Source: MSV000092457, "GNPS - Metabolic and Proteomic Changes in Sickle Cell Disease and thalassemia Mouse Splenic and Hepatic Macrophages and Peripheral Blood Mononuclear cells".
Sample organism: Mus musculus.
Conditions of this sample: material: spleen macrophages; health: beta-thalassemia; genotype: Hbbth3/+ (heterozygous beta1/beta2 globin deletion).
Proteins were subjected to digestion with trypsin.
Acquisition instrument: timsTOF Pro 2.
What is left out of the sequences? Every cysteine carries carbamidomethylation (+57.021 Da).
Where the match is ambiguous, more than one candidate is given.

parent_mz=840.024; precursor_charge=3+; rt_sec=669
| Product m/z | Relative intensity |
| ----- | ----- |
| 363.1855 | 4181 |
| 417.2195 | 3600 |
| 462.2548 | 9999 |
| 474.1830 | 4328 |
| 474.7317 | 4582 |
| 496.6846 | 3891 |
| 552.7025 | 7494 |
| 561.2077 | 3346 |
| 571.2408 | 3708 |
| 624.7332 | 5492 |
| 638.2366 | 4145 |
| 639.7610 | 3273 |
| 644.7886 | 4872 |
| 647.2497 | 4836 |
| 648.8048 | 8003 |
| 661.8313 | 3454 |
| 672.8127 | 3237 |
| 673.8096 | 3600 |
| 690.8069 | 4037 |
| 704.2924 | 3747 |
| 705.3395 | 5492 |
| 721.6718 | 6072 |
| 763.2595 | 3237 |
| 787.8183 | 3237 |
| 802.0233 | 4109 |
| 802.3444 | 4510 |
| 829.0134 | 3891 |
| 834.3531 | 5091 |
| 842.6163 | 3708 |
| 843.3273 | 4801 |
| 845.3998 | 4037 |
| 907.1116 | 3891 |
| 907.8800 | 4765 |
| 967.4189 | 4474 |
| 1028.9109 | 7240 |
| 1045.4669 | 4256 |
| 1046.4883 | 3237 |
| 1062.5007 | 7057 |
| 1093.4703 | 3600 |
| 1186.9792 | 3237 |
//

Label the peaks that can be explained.
y3	363.1855
y7^2	417.2195
y4	462.2548
internal EDTQ	474.1830
y8^2	474.7317
b8^2	496.6846
b9-NH3^2	552.7025
b9^2	561.2077
y11^2	648.8048
y12-NH3^2	690.8069
y6	705.3395
b6	763.2595
precursor-NH3^3	834.3531
b14^2	843.3273
b17^2	1028.9109
y9-NH3	1045.4669
y9	1062.5007

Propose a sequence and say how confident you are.
DCSREDTQETSFNDKQDVSEK [99%]

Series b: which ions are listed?
b6, b8, b9, b14 and b17.

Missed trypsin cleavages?
2; cleavage was missed after R4 and K15.

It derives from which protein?
Neutrophilic granule protein (Ngp, O08692), residues 118 to 138.

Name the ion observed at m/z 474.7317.
Peak at m/z 474.7317, assigned y8^2: the last 8 residues (DKQDVSEK), charge 2+.